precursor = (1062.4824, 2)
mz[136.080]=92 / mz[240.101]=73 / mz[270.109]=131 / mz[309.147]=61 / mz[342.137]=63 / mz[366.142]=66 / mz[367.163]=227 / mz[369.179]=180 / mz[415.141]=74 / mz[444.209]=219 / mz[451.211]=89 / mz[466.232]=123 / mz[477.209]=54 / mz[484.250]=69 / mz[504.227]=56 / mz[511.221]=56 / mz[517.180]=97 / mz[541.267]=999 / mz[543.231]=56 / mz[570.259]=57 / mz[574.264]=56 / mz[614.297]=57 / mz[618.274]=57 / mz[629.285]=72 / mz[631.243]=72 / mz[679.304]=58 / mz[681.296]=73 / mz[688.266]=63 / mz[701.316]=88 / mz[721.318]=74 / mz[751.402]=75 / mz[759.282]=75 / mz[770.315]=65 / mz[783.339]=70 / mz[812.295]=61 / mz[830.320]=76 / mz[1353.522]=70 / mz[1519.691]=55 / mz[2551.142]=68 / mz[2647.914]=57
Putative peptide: DAAGEEGEAGDEELPLPPGDVG
Confidence: 60%
Observed mass: 2122.950 Da
Matched peaks: 240.101 (b3-H2O), 270.109 (internal PGD), 367.163 (internal PPGD), 369.179 (internal PGDV), 444.209 (y5), 466.232 (internal PPGDV), 541.267 (y6), 751.402 (y8), 759.282 (b8), 830.320 (b9)

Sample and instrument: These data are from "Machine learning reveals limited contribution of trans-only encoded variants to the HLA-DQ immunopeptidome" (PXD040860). Taxon: Homo sapiens. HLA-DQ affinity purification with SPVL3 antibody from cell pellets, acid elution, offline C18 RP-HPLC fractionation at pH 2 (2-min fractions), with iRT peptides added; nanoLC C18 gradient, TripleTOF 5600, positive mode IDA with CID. Experimental condition: run type: fraction series; strain: IHW09023; material: HLA-homozygous B lymphoblastoid cells; medium: RPMI with 15% fetal bovine serum and sodium pyruvate; extract: HLA-DQ-bound peptides (SPVL3 antibody affinity eluate); fraction: RP-HPLC fraction 22. The analysis was done without digesting the sample with a protease. The instrument in this experiment was TripleTOF 5600.